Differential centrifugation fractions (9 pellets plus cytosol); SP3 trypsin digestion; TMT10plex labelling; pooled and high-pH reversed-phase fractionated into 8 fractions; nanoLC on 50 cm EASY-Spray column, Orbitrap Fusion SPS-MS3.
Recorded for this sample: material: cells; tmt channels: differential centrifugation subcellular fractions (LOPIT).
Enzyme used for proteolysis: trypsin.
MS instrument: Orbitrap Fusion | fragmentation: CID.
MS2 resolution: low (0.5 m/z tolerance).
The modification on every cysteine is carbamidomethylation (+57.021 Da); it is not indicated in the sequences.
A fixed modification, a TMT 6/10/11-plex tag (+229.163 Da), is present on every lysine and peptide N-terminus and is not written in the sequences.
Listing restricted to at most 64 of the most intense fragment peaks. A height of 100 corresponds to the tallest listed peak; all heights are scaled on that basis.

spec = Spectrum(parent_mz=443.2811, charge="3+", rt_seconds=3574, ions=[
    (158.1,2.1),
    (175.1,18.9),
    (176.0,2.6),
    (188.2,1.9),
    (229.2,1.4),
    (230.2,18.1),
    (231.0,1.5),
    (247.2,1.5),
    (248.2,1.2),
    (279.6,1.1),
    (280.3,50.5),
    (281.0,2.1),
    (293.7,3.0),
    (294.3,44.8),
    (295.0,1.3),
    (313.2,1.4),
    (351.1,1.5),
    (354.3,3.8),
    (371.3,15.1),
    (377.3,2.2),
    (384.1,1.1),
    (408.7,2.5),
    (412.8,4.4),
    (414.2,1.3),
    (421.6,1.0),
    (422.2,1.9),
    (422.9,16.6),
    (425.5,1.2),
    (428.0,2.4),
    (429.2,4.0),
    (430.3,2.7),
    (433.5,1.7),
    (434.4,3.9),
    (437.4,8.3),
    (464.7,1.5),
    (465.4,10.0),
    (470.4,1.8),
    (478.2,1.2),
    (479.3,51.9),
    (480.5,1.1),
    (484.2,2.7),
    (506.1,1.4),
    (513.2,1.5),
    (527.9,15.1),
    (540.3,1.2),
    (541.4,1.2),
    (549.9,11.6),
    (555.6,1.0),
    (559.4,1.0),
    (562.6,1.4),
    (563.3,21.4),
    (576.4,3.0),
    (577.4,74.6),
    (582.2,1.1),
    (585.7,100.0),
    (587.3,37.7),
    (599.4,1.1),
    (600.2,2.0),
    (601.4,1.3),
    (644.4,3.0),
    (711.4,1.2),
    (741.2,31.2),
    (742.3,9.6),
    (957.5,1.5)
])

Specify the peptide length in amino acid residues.
It contains 7 residues.

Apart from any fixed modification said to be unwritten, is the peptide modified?
No, none.

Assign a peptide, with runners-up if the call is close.
#1 KPCLPVR (99%)

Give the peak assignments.
y1+	175.1
y4+	484.2
y5+	644.4
y6+	741.2
b1+	587.3
b1++	294.3
b3++	422.9
b4++	479.3
b5++	527.9
b6++	577.4
y1-NH3+	158.1
y3-NH3+	354.3
y3+ or y6++	371.3
precursor-H2O+++	437.4
y6+ isotope	742.3

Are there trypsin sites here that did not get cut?
No, none.